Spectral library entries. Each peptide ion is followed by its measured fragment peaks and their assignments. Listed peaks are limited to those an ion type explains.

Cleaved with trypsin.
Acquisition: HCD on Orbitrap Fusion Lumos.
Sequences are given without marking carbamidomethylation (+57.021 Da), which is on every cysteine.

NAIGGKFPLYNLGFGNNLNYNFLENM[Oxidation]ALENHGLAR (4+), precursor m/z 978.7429
1210.586 100% [y21++]
299.172 93% [b3]
1312.629 76% [y23++]
1011.485 74% [y17++]
186.088 65% [b2]
1068.018 49% [y18++]
158.093 48% [a2]
954.460 45% [y16++]
1175.635 36% [b11]
1202.074 35% [y21-NH3++]
1125.045 35% [y19++]
588.317 34% [b11++]
1205.264 33% [y32+++]
1061.579 32% [b10]
898.516 31% [b9]
1178.574 29% [y21-CH4SO++]
1182.062 28% [y20++]
1304.111 28% [y23-NH3++]
974.490 28% [precursor-NH3++++]
688.380 27% [b7]
416.263 24% [y4]
872.929 24% [y15++]
796.404 23% [y7]
1241.591 21% [y11]
974.739 20% [precursor-NH3++++ isotope]
673.369 19% [b13++]
667.367 18% [y6]
1284.121 18% [y22++]
1288.706 17% [b12]
136.075 17% [imm. Y]
816.412 16% [y14++ isotope]
644.858 16% [b12++]
1345.729 16% [b13]
1613.792 15% [y14-NH3]
1280.626 14% [y23-CH4SO++]
856.412 13% [y22+++]
175.119 13% [y1]
120.081 13% [imm. F]
1127.578 12% [y10]
815.912 12% [y14++]
1369.167 11% [y24++]
1002.982 11% [y17-NH3++]
531.292 11% [b10++]
579.800 11% [b11-NH3++]
Posterior probability: 99%

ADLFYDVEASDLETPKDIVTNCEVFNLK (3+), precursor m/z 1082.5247
1400.178 100% [y24++]
1211.602 62% [y21++]
1318.650 54% [y23++]
300.157 34% [b3]
1147.084 32% [y20++]
1111.559 26% [y19++]
1261.146 25% [y22++]
1473.723 22% [y25++]
838.943 16% [y14++]
1676.853 13% [y14]
419.230 11% [a4]
1010.526 11% [y17++]
447.224 10% [b4]
889.467 9% [y15++]
521.307 9% [y4]
1068.055 8% [y18++]
1124.541 7% [y9]
1202.611 7% [y21-H2O++]
610.285 7% [b5]
725.319 6% [b6]
272.161 6% [a3]
1223.597 6% [y10]
953.992 5% [y16++]
539.253 5% [int. DLFY]
120.080 4% [imm. F]
Posterior probability: 99%

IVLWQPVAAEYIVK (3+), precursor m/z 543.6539
793.448 100% [y7]
989.574 42% [y9]
136.076 35% [imm. Y]
185.165 35% [a2]
640.385 29% [b5]
249.161 28% [int. YI-CO]
213.160 25% [b2]
300.172 19% [int. LW]
722.416 19% [y6]
495.289 19% [y9++]
428.232 18% [int. LWQ]
315.146 14% [int. WQ]
326.245 13% [b3]
277.154 10% [int. YI]
522.333 10% [y4]
512.324 9% [b4]
159.091 9% [imm. W]
550.311 8% [y10-H2O++]
651.373 8% [y5]
435.190 8% [int. AAEY]
1100.601 8% [y10-NH3]
527.299 7% [int. VLWQ]
892.523 7% [y8]
477.234 6% [int. AEYI]
129.102 6% [y1-H2O]
484.332 5% [a4]
1117.622 5% [y10]
272.177 5% [int. LW-CO]
147.114 5% [y1]
Posterior probability: 99%